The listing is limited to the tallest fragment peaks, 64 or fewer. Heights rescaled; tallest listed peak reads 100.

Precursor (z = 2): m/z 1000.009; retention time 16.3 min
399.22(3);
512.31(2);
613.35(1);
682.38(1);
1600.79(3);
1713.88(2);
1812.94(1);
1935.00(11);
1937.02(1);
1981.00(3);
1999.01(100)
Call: ADVIITSGGVSM[Oxidation]GEKDYLK
Estimated confidence: probable, 90%
Formula: C86H143N21O31S
From protein: Gephyrin (Gphn, Q8BUV3)
Residues: 598-616
Protein's organism: Mus musculus
Observed mass: 1998.003 Da
Order taken from the database: A1-D2, S7-K19
Marked peaks:
m/z 1999.01: precursor
m/z 1600.79: y15
m/z 399.22: b4
m/z 1713.88: y16
m/z 512.31: b5
m/z 1812.94: y17
m/z 682.38: b7-H2O
m/z 613.35: b6

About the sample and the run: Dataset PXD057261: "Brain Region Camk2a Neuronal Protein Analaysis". The sample is from Mus musculus. Conditions of this sample: extract: BONCAT-labelled protein enrichment (DBCO beads). Cleavage enzyme: trypsin. Data acquired on timsTOF Pro.